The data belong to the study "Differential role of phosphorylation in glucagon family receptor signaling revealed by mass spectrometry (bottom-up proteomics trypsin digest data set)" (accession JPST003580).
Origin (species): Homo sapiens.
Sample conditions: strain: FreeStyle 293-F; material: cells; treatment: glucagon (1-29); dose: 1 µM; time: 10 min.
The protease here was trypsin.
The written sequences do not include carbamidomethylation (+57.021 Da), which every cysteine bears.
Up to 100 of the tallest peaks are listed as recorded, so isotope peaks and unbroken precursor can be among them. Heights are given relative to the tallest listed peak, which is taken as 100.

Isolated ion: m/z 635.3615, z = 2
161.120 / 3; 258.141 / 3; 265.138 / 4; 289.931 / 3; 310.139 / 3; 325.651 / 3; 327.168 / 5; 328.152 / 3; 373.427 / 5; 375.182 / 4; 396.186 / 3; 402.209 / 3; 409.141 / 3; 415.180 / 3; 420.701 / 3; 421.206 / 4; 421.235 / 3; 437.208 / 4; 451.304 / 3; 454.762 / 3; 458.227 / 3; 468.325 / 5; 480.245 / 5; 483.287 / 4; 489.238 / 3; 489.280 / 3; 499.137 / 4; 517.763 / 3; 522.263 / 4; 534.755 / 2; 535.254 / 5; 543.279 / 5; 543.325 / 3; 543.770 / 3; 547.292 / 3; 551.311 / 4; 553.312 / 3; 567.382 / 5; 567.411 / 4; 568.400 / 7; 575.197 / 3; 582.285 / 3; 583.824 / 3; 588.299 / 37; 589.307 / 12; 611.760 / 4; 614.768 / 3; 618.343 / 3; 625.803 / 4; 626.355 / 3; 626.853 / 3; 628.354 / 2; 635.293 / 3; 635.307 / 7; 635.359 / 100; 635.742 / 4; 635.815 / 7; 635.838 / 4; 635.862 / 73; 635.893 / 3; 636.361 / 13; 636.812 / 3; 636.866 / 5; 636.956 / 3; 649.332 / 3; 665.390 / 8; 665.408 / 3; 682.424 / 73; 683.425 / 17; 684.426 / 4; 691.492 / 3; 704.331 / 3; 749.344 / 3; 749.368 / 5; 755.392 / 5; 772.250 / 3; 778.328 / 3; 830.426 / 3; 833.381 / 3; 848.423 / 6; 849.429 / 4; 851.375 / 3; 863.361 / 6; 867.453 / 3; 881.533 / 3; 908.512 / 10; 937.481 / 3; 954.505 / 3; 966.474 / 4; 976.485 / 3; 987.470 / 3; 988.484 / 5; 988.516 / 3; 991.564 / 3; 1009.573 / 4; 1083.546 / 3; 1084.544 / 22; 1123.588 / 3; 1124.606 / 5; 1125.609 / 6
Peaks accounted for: [(588.299, "y5+"), (468.325, "b4+"), (682.424, "b6+"), (908.512, "b8+"), (454.762, "b8++"), (1009.573, "b9+"), (1123.588, "b10+"), (451.304, "b4-NH3+"), (665.390, "b6-NH3+"), (991.564, "b9-H2O+"), (553.312, "b10-H2O++"), (626.355, "prec-H2O++"), (626.853, "prec-NH3++"), (635.359, "prec++"), (589.307, "y5+ isotope"), (683.425, "b6+ isotope"), (684.426, "b6+ 2nd isotope")]
Shortlist:
* RVVIVDPETNK (fairly high, 95%)
Modified residues: none
Molecular formula: C55H96N16O18
Calculated monoisotopic mass: 1268.7089 Da
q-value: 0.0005
Organism: Homo sapiens
Neutral mass: 1268.708 Da
Order not shown by the fragments: R1-I4, V5-D6, P7-E8